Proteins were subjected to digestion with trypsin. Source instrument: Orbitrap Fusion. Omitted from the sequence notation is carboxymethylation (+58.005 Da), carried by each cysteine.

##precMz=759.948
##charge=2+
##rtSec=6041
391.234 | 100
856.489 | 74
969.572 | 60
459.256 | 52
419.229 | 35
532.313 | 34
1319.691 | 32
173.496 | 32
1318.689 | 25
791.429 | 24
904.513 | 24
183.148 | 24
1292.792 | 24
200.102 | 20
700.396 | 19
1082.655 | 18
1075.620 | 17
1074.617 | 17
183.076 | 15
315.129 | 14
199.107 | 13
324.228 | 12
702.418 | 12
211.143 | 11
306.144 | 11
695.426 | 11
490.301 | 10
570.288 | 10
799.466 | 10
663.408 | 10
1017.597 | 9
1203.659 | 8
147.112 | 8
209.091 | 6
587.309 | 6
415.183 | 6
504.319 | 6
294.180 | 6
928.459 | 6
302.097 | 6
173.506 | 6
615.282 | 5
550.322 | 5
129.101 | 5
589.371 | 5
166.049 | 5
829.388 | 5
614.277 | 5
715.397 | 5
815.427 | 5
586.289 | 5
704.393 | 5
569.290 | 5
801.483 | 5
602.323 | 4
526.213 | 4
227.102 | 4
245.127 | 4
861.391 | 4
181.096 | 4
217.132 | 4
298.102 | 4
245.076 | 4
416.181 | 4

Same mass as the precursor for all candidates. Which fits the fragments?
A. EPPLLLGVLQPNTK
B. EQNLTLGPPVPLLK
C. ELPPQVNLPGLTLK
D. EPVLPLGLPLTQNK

The peptide is EPPLLLGVLQPNTK (A). b and y ions with a match: 13 for A, 3 for B, 3 for C and 5 for D.

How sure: very strong
Annotation: 129.101 [y1-H2O]; 147.112 [y1]; 183.148 [PL-CO internal]; 199.107 [a2]; 209.091 [b2-H2O]; 211.143 [PL internal]; 227.102 [b2]; 306.144 [b3-H2O]; 324.228 [PLL internal]; 391.234 [y7-H2O++]; 419.229 [b4-H2O]; 459.256 [y4]; 532.313 [b5-H2O]; 550.322 [b5]; 570.288 [y5-NH3]; 587.309 [y5]; 589.371 [y11-H2O++]; 663.408 [b6]; 695.426 [y13++]; 700.396 [y6]; 702.418 [b7-H2O]; 799.466 [y7]; 801.483 [b8-H2O]; 856.489 [y8]; 969.572 [y9]; 1082.655 [y10]; 1292.792 [y12]
Probably mixed in: AQDEGLLSDVVPFK [z=2] - 200.102 [b2]; 294.180 [y2]; 315.129 [b3]; 490.301 [y4]; 614.277 [b6]; 704.393 [y6]; 791.429 [y7]; 904.513 [y8]; 1017.597 [y9]; 1074.617 [y10]; 1203.659 [y11]; 1318.689 [y12]